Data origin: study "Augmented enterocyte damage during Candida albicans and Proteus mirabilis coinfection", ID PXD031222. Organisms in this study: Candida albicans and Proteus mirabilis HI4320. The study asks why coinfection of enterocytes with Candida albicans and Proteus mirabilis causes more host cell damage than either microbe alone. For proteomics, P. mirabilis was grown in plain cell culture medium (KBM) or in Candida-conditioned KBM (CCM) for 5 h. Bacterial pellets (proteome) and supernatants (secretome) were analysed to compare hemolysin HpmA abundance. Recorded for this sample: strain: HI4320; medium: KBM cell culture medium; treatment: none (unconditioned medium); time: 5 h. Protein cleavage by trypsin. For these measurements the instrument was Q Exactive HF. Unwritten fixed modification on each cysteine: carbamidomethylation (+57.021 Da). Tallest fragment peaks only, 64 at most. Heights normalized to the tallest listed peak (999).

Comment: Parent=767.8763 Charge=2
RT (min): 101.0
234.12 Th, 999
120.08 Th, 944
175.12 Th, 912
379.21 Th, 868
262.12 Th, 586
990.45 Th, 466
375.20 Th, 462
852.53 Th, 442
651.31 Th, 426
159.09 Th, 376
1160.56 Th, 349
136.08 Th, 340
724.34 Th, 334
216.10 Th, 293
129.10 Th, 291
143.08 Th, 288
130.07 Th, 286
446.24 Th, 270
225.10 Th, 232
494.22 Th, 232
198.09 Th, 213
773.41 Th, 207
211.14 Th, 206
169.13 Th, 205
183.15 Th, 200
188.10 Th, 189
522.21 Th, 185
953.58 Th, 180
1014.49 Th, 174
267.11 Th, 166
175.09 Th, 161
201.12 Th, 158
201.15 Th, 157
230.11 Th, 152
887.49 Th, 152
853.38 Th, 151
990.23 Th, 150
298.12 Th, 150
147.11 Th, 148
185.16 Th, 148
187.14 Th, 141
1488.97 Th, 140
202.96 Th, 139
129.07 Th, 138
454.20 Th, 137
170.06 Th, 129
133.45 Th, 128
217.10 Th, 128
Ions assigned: y1 at 175.12 | y3 at 379.21 | y6 at 724.34 | y7 at 853.38 | y8 at 990.45 | y10 at 1160.56 | b2 at 262.12 | b3 at 375.20 | b4 at 446.24 | a2 at 234.12 | imm F at 120.08
Possible identities:
#1 NFIAVHEMVDGFR, very strong, 99%
Mods: none | Calculated mass: 1533.7398 Da | Precursor mass error: -1.2 ppm | Backbone bonds with an ion: 8 of 12 | Protein match: DNA protection during starvation protein (dps, B4ESX1) | Precursor neutral mass: 1533.738 Da